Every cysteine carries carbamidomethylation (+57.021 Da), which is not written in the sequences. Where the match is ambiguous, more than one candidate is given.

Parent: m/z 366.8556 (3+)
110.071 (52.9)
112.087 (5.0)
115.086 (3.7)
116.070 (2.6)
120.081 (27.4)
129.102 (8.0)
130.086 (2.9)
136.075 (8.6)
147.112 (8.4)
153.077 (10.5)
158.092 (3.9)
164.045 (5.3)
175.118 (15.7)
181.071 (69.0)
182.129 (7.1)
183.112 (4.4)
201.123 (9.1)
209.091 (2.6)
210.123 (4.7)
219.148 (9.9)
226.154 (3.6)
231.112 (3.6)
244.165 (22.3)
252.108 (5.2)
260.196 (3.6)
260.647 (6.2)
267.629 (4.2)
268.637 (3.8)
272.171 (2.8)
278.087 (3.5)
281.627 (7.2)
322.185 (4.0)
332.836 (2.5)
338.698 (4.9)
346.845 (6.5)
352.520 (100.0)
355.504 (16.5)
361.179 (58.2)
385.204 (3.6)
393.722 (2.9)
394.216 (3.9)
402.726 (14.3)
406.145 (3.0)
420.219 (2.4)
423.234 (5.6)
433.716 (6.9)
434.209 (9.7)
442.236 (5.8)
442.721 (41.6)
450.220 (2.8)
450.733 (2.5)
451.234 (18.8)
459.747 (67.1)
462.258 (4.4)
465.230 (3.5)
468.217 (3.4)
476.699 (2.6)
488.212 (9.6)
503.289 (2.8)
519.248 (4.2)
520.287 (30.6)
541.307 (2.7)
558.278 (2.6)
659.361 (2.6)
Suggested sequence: [+43.0058]-HNQRPTFR
Estimated probability: 0.99
Close rivals: none
Modified residues: carbamylation on the N-terminus
Formula: C46H71N19O13
Theoretical neutral mass: 1097.5479 Da
Share of listed intensity explained: 53%
Cleavages seen: 7 of 7
Protein: Filamin-A (FLNA, P21333)
Location: 93-100
Species: Homo sapiens
Measured neutral mass: 1097.545 Da
Residues the ladder does not order: none
Fragment annotation: [(110.071, "immonium H"), (112.087, "immonium R-NH3"), (120.081, "immonium F"), (153.077, "a1"), (158.092, "y1-NH3"), (175.118, "y1"), (181.071, "b1"), (260.647, "y4++"), (278.087, "b2-NH3"), (281.627, "b4-NH3++"), (322.185, "y2"), (338.698, "y5++"), (361.179, "precursor-NH3+++"), (393.722, "y6-H2O++"), (394.216, "y6-NH3++"), (402.726, "y6++"), (406.145, "b3-NH3"), (423.234, "y3"), (451.234, "y7-NH3++"), (459.747, "y7++"), (520.287, "y4"), (659.361, "y5-NH3")]

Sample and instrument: The sample is from Homo sapiens. Sample details: material: cell line; strain: 59M. Enzyme: trypsin. Precursors were fragmented using HCD.